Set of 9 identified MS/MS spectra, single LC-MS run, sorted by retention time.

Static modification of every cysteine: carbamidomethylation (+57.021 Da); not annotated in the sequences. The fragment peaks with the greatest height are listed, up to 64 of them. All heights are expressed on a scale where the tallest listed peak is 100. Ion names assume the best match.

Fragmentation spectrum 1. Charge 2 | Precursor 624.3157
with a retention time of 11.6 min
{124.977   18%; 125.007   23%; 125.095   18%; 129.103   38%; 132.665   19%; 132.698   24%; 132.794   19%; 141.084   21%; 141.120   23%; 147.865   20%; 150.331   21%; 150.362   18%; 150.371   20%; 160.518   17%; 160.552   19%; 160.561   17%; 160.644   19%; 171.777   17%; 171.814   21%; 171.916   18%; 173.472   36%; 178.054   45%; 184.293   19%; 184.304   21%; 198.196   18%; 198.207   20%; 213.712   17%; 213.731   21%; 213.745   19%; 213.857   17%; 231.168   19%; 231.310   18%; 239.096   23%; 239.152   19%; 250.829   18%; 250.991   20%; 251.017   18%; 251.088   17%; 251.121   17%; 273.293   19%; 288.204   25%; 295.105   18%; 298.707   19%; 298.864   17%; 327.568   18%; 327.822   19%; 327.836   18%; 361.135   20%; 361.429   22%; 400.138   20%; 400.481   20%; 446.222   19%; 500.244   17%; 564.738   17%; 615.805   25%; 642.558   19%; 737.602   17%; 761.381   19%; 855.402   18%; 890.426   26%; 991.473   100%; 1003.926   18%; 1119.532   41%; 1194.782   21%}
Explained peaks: 288.204 (y2+), 761.381 (y6+), 890.426 (y7+), 991.473 (y8+), 1119.532 (y9+), 239.152 (b2-H2O+), 615.805 (precursor-NH3++)
First choice: KQTEENTEIR (99%)
Formula: C50H86N16O21; Calculated mass: 1246.6153 Da; Cleavages seen: 5 of 9; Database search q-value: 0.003; Precursor neutral mass: 1246.617 Da

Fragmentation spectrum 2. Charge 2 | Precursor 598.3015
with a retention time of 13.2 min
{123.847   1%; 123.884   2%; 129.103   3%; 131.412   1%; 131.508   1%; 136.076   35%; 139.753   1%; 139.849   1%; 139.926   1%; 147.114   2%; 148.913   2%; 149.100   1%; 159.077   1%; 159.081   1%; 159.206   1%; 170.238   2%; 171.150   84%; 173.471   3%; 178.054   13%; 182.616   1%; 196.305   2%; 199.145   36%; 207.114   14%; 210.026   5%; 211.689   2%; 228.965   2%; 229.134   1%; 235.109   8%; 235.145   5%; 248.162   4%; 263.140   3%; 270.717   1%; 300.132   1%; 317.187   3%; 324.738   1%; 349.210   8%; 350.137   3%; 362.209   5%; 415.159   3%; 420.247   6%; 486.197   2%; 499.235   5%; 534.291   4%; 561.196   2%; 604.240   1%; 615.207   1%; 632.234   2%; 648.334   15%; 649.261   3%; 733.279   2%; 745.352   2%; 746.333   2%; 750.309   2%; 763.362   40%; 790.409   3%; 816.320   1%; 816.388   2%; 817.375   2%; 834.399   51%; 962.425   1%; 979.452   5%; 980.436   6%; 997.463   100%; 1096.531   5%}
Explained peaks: 147.114 (y1+), 248.162 (y2+), 349.210 (y3+), 420.247 (y4+), 534.291 (y5+), 648.334 (y6+), 763.362 (y7+), 834.399 (y8+), 997.463 (y9+), 499.235 (y9++), 1096.531 (y10+), 199.145 (b2+), 362.209 (b3+), 129.103 (y1-H2O+), 745.352 (y7-H2O+), 746.333 (y7-NH3+), 816.388 (y8-H2O+), 817.375 (y8-NH3+), 979.452 (y9-H2O+), 980.436 (y9-NH3+), 171.150 (a2+), 207.114 (internal-YA-CO), 235.109 (internal-YA), 235.145 (internal-VY-CO), 263.140 (internal-VY), 300.132 (internal-NNA), 350.137 (internal-YAD), 415.159 (internal-ADNN), 136.076 (immonium Y)
First choice: VVYADNNATTK (99%)
Formula: C51H82N14O19; Calculated mass: 1194.5881 Da; Cleavages seen: 10 of 10; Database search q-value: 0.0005; From protein: Cysteine desulfurase (nifS, Q1Q2D8); Species: Kuenenia stuttgartiensis; Precursor neutral mass: 1194.588 Da

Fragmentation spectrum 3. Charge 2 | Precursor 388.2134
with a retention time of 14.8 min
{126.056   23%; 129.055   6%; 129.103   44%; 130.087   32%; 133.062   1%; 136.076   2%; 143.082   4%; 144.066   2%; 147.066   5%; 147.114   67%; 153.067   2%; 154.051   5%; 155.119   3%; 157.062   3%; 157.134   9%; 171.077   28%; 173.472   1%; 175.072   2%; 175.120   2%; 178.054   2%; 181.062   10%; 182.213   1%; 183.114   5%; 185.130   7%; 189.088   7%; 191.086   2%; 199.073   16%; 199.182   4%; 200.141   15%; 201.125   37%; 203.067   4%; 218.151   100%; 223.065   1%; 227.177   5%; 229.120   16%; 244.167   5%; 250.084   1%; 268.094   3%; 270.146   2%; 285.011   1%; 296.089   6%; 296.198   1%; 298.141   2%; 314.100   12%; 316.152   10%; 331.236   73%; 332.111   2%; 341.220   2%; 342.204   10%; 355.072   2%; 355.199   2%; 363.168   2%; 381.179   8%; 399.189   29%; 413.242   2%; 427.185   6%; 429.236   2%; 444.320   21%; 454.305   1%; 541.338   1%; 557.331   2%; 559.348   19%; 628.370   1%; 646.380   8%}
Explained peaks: 147.114 (y1+), 218.151 (y2+), 331.236 (y3+), 444.320 (y4+), 559.348 (y5+), 646.380 (y6+), 332.111 (b3+), 129.103 (y1-H2O+), 130.087 (y1-NH3+), 200.141 (y2-H2O+), 201.125 (y2-NH3+), 541.338 (y5-H2O+), 628.370 (y6-H2O+), 199.073 (b2-H2O+), 314.100 (b3-H2O+), 427.185 (b4-H2O+), 189.088 (a2+), 157.134 (internal-LA-CO), 175.072 (internal-SD-CO), 185.130 (internal-LA), 199.182 (internal-IL-CO), 203.067 (internal-SD), 227.177 (internal-IL), 229.120 (internal-DI), 298.141 (internal-SDI-H2O), 316.152 (internal-SDI), 342.204 (internal-DIL), 413.242 (internal-DILA), 429.236 (internal-SDIL)
First choice: ESDILAK (99%)
Formula: C33H58N8O13; Calculated mass: 774.4123 Da; Cleavages seen: 6 of 6; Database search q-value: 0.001; From protein: Co-chaperonin GroES (groES, Q1PY42); Species: Kuenenia stuttgartiensis; Precursor neutral mass: 774.412 Da

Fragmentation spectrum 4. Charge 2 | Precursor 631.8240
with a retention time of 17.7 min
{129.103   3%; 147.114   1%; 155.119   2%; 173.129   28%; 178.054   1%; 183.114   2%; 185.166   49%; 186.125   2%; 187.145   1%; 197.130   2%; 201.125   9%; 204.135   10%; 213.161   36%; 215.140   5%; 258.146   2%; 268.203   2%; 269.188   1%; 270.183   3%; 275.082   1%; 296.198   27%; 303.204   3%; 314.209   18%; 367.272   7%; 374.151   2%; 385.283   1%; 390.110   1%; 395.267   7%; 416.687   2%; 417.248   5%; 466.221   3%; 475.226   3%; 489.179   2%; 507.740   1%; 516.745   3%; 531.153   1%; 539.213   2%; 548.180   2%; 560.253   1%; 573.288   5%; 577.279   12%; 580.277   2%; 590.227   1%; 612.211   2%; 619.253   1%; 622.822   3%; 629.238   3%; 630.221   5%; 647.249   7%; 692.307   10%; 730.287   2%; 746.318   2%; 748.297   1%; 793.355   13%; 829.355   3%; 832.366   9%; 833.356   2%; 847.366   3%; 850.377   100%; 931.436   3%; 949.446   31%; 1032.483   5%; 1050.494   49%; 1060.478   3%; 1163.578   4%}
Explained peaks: 147.114 (y1+), 204.135 (y2+), 303.204 (y3+), 417.248 (y4+), 577.279 (y5+), 692.307 (y6+), 793.355 (y7+), 850.377 (y8+), 949.446 (y9+), 475.226 (y9++), 1050.494 (y10+), 1163.578 (y11+), 213.161 (b2+), 314.209 (b3+), 129.103 (y1-H2O+), 186.125 (y2-H2O+), 560.253 (y5-NH3+), 832.366 (y8-H2O+), 833.356 (y8-NH3+), 416.687 (y8-H2O++), 931.436 (y9-H2O+), 466.221 (y9-H2O++), 1032.483 (y10-H2O+), 516.745 (y10-H2O++), 573.288 (y11-H2O++), 296.198 (b3-H2O+), 395.267 (b4-H2O+), 185.166 (a2+), 622.822 (precursor-H2O++), 173.129 (internal-TV-CO), 183.114 (internal-TV-H2O), 187.145 (internal-LT-CO), 197.130 (internal-LT-H2O), 201.125 (internal-TV), 215.140 (internal-LT), 258.146 (internal-TVG), 275.082 (internal-CN), 374.151 (internal-CNV), 390.110 (internal-DCN), 489.179 (internal-DCNV)
First choice: VLTVGTDCNVGK (99%)
Formula: C52H91N15O19S; Calculated mass: 1261.6336 Da; Cleavages seen: 11 of 11; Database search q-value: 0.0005; From protein: DUF1611 domain-containing protein (KsCSTR_41130, Q1Q7G7); Species: Kuenenia stuttgartiensis; Precursor neutral mass: 1261.633 Da

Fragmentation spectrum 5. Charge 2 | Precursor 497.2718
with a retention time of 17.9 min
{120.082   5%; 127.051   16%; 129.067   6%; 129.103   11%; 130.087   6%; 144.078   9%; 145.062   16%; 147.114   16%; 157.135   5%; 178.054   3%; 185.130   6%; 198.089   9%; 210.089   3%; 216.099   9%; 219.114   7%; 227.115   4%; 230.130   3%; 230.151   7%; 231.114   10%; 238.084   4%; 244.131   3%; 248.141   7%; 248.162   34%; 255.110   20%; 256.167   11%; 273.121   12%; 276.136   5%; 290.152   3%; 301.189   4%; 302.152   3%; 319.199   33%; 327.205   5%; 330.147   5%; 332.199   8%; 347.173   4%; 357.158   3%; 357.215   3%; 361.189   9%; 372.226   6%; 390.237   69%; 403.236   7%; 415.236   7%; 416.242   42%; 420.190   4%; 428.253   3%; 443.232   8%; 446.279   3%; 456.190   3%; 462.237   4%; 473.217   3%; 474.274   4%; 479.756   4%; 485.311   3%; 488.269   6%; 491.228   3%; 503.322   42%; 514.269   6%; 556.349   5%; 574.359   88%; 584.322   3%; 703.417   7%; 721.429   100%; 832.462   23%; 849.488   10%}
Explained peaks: 147.114 (y1+), 248.162 (y2+), 319.199 (y3+), 390.237 (y4+), 503.322 (y5+), 574.359 (y6+), 721.429 (y7+), 849.488 (y8+), 145.062 (b2+), 273.121 (b3+), 420.190 (b4+), 491.228 (b5+), 129.103 (y1-H2O+), 130.087 (y1-NH3+), 230.151 (y2-H2O+), 301.189 (y3-H2O+), 372.226 (y4-H2O+), 485.311 (y5-H2O+), 556.349 (y6-H2O+), 703.417 (y7-H2O+), 832.462 (y8-NH3+), 416.242 (y8-H2O++), 127.051 (b2-H2O+), 255.110 (b3-H2O+), 473.217 (b5-H2O+), 488.269 (precursor-H2O++), 157.135 (internal-AI-CO), 185.130 (internal-AI), 198.089 (internal-SQ-H2O), 216.099 (internal-SQ), 219.114 (internal-FA), 244.131 (internal-AAT), 248.141 (internal-QF-CO), 256.167 (internal-AIA), 276.136 (internal-QF), 327.205 (internal-AIAA), 332.199 (internal-FAI), 347.173 (internal-QFA), 357.215 (internal-IAAT), 403.236 (internal-FAIA), 120.082 (immonium F)
First choice: GSQFAIAATK (99%)
Formula: C44H72N12O14; Calculated mass: 992.5291 Da; Cleavages seen: 8 of 9; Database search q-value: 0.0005; From protein: 3-oxoacyl-[acyl-carrier-protein] synthase 2 (fabF, Q1Q2X4); Species: Kuenenia stuttgartiensis; Precursor neutral mass: 992.529 Da

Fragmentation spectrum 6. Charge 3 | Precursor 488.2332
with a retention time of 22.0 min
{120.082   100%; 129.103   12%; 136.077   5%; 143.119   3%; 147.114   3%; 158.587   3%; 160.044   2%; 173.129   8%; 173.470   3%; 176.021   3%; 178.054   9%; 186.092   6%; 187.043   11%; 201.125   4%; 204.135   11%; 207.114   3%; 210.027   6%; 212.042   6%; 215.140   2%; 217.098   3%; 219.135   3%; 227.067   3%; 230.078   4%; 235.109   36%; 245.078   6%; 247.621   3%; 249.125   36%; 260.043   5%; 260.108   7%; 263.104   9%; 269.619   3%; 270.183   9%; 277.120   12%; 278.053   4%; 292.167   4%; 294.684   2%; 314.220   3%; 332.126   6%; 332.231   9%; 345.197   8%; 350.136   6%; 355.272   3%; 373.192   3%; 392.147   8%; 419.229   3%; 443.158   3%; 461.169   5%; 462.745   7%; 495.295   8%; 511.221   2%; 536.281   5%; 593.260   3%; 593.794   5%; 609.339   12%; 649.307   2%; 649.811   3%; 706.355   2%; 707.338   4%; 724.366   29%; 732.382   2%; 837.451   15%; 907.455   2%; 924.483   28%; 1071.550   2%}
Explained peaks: 147.114 (y1+), 204.135 (y2+), 332.231 (y3+), 495.295 (y4+), 609.339 (y5+), 724.366 (y6+), 837.451 (y7+), 419.229 (y7++), 924.483 (y8+), 462.745 (y8++), 1071.550 (y9+), 536.281 (y9++), 593.794 (y10++), 277.120 (b2+), 392.147 (b3+), 129.103 (y1-H2O+), 314.220 (y3-H2O+), 706.355 (y6-H2O+), 707.338 (y6-NH3+), 907.455 (y8-NH3+), 649.307 (y11-H2O++), 249.125 (a2+), 173.129 (internal-SL-CO), 201.125 (internal-SL), 207.114 (internal-FS-CO), 217.098 (internal-FS-H2O), 227.067 (internal-ED-H2O), 230.078 (internal-DN), 235.109 (internal-FS), 245.078 (internal-ED), 263.104 (internal-DF), 292.167 (internal-YK), 332.126 (internal-DFS-H2O), 350.136 (internal-DFS), 120.082 (immonium F), 136.077 (immonium Y), 649.811 (y11-H2O++ isotope)
First choice: FEDFSLDNYKGK (99%)
Formula: C67H95N15O22; Calculated mass: 1461.6776 Da; Cleavages seen: 10 of 11; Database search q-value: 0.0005; Precursor neutral mass: 1461.678 Da

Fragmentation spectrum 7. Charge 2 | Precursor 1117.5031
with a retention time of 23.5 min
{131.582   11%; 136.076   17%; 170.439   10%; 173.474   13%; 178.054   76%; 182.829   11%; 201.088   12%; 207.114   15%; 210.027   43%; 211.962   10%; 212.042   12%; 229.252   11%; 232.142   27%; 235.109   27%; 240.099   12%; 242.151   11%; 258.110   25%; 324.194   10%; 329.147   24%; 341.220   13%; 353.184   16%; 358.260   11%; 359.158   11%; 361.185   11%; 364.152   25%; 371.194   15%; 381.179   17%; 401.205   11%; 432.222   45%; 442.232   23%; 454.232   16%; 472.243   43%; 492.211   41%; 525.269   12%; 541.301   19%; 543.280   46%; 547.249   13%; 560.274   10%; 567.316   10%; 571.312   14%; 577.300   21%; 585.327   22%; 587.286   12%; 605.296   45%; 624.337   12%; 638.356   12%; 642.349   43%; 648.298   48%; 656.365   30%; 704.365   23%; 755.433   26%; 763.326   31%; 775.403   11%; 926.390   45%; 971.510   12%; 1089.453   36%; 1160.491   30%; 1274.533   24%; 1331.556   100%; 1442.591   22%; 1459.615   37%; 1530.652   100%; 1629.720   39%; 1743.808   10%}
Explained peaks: 232.142 (y2+), 361.185 (y3+), 432.222 (y4+), 547.249 (y5+), 648.298 (y6+), 763.326 (y7+), 926.390 (y8+), 1089.453 (y9+), 1160.491 (y10+), 1274.533 (y11+), 1331.556 (y12+), 1459.615 (y13+), 1530.652 (y14+), 1629.720 (y15+), 235.109 (b2+), 364.152 (b3+), 492.211 (b4+), 605.296 (b5+), 704.365 (b6+), 775.403 (b7+), 1442.591 (y13-NH3+), 587.286 (b5-H2O+), 207.114 (a2+), 577.300 (a5+), 201.088 (internal-AE), 240.099 (internal-EQ-H2O), 242.151 (internal-QL), 258.110 (internal-EQ), 329.147 (internal-AEQ), 341.220 (internal-QLV), 353.184 (internal-EQL-H2O), 371.194 (internal-EQL), 442.232 (internal-AEQL), 136.076 (immonium Y)
First choice: YAEQLVAQGNAYYDTDAEGR (99%)
Formula: C96H140N26O36; Calculated mass: 2232.9924 Da; Cleavages seen: 17 of 19; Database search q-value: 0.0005; From protein: Glutamate--tRNA ligase (gltX, Q1PYI5); Species: Kuenenia stuttgartiensis; Precursor neutral mass: 2232.992 Da

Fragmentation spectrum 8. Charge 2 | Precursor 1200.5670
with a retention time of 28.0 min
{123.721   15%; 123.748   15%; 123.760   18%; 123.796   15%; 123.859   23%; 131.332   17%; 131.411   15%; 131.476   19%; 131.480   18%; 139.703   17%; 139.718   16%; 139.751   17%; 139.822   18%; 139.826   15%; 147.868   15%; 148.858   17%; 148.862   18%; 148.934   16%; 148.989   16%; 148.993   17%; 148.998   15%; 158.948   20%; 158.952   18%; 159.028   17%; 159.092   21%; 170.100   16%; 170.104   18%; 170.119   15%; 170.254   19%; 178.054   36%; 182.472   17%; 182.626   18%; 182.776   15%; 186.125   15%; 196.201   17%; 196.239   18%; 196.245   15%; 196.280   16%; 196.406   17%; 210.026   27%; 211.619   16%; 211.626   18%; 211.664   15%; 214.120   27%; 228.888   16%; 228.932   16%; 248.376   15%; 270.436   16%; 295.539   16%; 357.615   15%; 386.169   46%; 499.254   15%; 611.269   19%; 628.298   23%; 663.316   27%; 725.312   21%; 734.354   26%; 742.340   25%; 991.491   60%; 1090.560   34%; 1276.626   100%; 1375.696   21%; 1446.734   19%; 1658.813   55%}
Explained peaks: 663.316 (y6+), 734.354 (y7+), 991.491 (y10+), 1090.560 (y11+), 1276.626 (y13+), 1375.696 (y14+), 1446.734 (y15+), 1658.813 (y17+), 214.120 (b2+), 386.169 (b4+), 499.254 (b5+), 628.298 (b6+), 742.340 (b7+), 611.269 (b6-NH3+), 725.312 (b7-NH3+), 186.125 (a2+)
First choice: NVGDIENPDAVGEVGSLACGDALK (99%)
Formula: C99H162N28O39S; Calculated mass: 2399.1275 Da; Cleavages seen: 12 of 23; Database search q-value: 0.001; From protein: Nitrogen fixation protein NifU (nifU, Q1Q2D7); Species: Kuenenia stuttgartiensis; Precursor neutral mass: 2399.119 Da

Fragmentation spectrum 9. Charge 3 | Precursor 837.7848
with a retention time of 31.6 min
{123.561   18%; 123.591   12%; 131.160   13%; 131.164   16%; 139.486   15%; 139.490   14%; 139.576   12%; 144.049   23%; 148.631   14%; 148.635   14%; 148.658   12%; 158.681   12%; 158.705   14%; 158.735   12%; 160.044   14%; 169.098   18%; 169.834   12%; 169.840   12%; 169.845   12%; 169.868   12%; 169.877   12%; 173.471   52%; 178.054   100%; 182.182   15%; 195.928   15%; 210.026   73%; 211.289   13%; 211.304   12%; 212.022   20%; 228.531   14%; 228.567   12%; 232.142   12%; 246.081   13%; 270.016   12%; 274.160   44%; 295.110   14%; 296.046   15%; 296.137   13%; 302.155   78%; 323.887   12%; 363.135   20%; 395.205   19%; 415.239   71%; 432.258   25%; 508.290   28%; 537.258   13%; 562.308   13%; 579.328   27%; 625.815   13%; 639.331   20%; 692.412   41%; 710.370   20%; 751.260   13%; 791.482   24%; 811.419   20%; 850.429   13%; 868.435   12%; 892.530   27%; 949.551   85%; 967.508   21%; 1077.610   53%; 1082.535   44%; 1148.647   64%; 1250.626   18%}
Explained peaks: 232.142 (y2+), 432.258 (y4+), 579.328 (y5+), 692.412 (y6+), 791.482 (y7+), 892.530 (y8+), 949.551 (y9+), 1077.610 (y10+), 1148.647 (y11+), 296.137 (b3+), 395.205 (b4+), 508.290 (b5+), 639.331 (b6+), 710.370 (b7+), 811.419 (b8+), 868.435 (b9+), 967.508 (b10+), 1082.535 (b11+), 1250.626 (b13+), 625.815 (b13++), 850.429 (b9-H2O+), 415.239 (internal-VIMA)
First choice: ASHVIMATGVDPALAQGTVLFSIGR (99%)
Formula: C111H183N31O33S; Calculated mass: 2510.3315 Da; Cleavages seen: 19 of 24; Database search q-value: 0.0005; Precursor neutral mass: 2510.333 Da

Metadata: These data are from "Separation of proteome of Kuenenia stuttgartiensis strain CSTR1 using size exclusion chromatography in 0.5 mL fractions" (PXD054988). Source organism: Candidatus Kuenenia stuttgartensis. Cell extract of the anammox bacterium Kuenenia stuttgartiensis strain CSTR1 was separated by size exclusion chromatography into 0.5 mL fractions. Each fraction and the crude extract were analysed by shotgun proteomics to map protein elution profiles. Recorded for this sample: run type: fraction series; strain: CSTR1; material: cell extract; extract: size exclusion fraction F17 (0.5 mL); fraction: F17. Peptides were produced with trypsin as the protease. The fragmentation method was HCD, and the measurements were made on Orbitrap Fusion.